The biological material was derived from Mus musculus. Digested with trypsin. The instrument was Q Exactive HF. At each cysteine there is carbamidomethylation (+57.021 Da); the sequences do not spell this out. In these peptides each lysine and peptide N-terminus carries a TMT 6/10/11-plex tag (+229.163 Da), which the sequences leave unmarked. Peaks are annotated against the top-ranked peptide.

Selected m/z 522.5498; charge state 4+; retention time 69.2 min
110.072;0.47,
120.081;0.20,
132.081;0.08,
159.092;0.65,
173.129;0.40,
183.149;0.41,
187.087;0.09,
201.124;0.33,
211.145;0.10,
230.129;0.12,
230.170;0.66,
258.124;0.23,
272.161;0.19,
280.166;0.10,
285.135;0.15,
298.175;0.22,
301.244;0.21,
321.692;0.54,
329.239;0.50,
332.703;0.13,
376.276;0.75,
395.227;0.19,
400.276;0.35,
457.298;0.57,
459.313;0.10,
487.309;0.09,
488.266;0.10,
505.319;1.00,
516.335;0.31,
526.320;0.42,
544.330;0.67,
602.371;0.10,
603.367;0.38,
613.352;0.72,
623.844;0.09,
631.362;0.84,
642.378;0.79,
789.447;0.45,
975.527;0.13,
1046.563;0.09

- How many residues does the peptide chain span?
  15 amino acid residues.

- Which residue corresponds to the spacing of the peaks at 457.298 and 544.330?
  The interval measures 87.032 and matches serine (S), residue mass 87.032.

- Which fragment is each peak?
    110.07 immonium H
  120.08 immonium F
  159.09 immonium W
  173.13 internal-IS-CO
  183.15 internal-PI-CO
  201.12 internal-IS
  211.15 internal-PI
  230.13 internal-AW-CO
  230.17 intact tag
  258.12 internal-AW
  272.16 internal-SIA
  280.17 internal-SPI-H2O
  285.14 internal-FH
  298.18 internal-SPI
  301.24 a1
  321.69 y3 2+
  329.24 b1
  376.28 y1
  395.23 y4 2+
  400.28 b2
  457.30 b3
  487.31 y2-H2O
  488.27 y5 2+
  505.32 y2
  516.34 a4
  526.32 b4-H2O
  544.33 b4
  603.37 a5
  613.35 b5-H2O
  623.84 y8 2+
  631.36 b5
  642.38 y3
  789.45 y4
  975.53 y5
  1046.56 y6

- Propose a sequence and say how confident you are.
  VAGSSPISIAWFHEK
Conf.: 99%
Also possible: none found

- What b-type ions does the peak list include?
  b1, b2, b3, b4 and b5.

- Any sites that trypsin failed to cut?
  Zero missed sites.

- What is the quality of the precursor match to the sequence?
  Referenced to the computed m/z of 522.5477, the error is +4.0 ppm.